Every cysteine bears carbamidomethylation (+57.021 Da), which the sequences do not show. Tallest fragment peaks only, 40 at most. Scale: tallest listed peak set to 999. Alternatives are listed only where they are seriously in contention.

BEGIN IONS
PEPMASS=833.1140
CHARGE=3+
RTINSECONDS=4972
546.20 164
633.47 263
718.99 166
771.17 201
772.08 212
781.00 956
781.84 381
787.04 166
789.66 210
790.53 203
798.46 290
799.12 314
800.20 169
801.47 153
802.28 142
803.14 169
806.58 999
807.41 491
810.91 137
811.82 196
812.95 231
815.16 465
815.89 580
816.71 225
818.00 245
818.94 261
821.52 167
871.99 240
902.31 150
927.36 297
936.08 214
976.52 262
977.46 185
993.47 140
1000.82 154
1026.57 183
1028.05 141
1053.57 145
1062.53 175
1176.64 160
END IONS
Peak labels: none made
Best hit: no reliable match
Precursor neutral mass: 2496.320 Da

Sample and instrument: For digestion, trypsin was used. Fragmentation was carried out by CID. Fragments were measured at unit resolution, so match them within 0.5 m/z.